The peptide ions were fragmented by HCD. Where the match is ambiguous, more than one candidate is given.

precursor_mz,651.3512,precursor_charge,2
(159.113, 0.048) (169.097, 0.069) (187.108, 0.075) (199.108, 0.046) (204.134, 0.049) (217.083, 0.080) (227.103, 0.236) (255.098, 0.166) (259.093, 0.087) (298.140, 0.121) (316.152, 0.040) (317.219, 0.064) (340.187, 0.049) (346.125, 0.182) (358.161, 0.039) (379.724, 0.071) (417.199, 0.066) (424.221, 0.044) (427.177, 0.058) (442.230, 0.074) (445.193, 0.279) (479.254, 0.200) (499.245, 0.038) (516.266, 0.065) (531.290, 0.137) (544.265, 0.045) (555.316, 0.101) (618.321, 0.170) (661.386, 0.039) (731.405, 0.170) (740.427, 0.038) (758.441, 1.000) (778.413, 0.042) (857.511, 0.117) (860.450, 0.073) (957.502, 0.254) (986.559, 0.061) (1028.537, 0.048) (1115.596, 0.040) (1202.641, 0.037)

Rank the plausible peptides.
VSEEVPSGTVIGK
Certainty: confident, 99%

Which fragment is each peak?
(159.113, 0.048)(a2) (169.097, 0.069)(b2-H2O) (187.108, 0.075)(b2) (199.108, 0.046)(n/a) (204.134, 0.049)(y2) (217.083, 0.080)(internal SE) (227.103, 0.236)(n/a) (255.098, 0.166)(n/a) (259.093, 0.087)(internal EE) (298.140, 0.121)(b3-H2O) (316.152, 0.040)(b3) (317.219, 0.064)(y3) (340.187, 0.049)(n/a) (346.125, 0.182)(internal SEE) (358.161, 0.039)(internal EEV) (379.724, 0.071)(y8^2) (417.199, 0.066)(a4) (424.221, 0.044)(n/a) (427.177, 0.058)(b4-H2O) (442.230, 0.074)(internal PSGTV) (445.193, 0.279)(b4) (479.254, 0.200)(n/a) (499.245, 0.038)(n/a) (516.266, 0.065)(a5) (531.290, 0.137)(n/a) (544.265, 0.045)(b5) (555.316, 0.101)(internal PSGTVI) (618.321, 0.170)(n/a) (661.386, 0.039)(y7) (731.405, 0.170)(n/a) (740.427, 0.038)(y8-H2O) (758.441, 1.000)(y8) (778.413, 0.042)(n/a) (857.511, 0.117)(y9) (860.450, 0.073)(n/a) (957.502, 0.254)(n/a) (986.559, 0.061)(y10) (1028.537, 0.048)(n/a) (1115.596, 0.040)(y11) (1202.641, 0.037)(y12)

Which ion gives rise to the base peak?
For m/z 758.441, the assignment is y8: the last 8 residues (PSGTVIGK), charge 1+.

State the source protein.
Protocadherin-12 (PCDH12, Q9NPG4), residues 36 to 48.

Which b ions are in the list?
b2, b3, b4 and b5.

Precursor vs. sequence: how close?
Calculation gives m/z 651.3510, hence an error of +0.3 ppm.